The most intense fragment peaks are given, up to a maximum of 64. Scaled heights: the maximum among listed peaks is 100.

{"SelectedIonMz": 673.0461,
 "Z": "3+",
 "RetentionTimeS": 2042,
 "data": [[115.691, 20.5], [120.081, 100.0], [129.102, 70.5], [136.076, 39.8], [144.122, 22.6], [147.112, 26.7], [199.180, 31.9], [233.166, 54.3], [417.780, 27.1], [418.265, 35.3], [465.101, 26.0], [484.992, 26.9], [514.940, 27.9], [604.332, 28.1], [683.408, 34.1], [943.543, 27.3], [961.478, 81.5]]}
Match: DKKPTIIFIDEIDAIGTK (prob. 0.90)
Mass error: +1.1 ppm
Cleavages seen: 6 of 17
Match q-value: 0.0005
Order not fixed by the main ion series: D1-I6, I7-F8, D10-I12, D13-A14, I15-T17
Peak assignments: 147.112 -> y1 +K; 418.265 -> y4 +IGT; 604.332 -> y6 +DA; 961.478 -> y9 +DEI; 683.408 -> b6; 943.543 -> b8 +IF; 129.102 -> y1-H2O; 120.081 -> Imm-F

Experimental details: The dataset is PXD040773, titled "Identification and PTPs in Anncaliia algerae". Organism(s): Anncaliia algerae. The study sought new polar tube proteins of the microsporidian Anncaliia algerae. Polar tubes were purified from germinated spores, and their proteins were extracted in three ways (total extract, SDS extract, and sequential SDS then DTT extract) and identified by LC-MS/MS. Sample conditions: material: purified polar tubes from germinated spores; extract: sequential extract: 2.5% SDS, then 2.5% SDS with 100 mM DTT. For digestion, trypsin was used. Instrument: Q Exactive HF, HCD.